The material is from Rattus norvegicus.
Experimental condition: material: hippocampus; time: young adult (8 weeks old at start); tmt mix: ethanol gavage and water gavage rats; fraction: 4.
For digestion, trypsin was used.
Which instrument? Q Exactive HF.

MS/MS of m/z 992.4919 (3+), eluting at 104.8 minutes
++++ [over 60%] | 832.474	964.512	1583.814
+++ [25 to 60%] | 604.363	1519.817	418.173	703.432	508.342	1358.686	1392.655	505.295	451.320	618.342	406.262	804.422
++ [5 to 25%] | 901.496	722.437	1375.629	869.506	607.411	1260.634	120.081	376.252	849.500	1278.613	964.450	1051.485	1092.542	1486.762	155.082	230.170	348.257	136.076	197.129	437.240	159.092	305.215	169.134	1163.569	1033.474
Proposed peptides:
* [TMTpro]-TPDWC[Carbamidomethyl]SLNNPPLEM[Oxidation]MFDVGK[TMTpro], 55%
* [TMTpro]-TPDWC[Carbamidomethyl]SLNNPPLEMM[Oxidation]FDVGK[TMTpro], 45%
Protein match: Actin related protein 10 (Actr10, A0A8I6A8R4) | Measured neutral mass: 2974.454 Da
Matched peaks, assuming the first: 1583.814 y11 | 1519.817 y11-CH4SO | 508.342 y2 | 1392.655 b9 | 451.320 y1 | 618.342 b3 | 406.262 b1 | 804.422 b4 | 722.437 y4 | 1375.629 b9-NH3 | 869.506 y5 | 607.411 y3 | 120.081 immonium F | 1278.613 b8 | 964.450 b5 | 1051.485 b6 | 1486.762 y10 | 437.240 int. PPLE | 159.092 immonium W | 305.215 whole tag | 1033.474 b6-H2O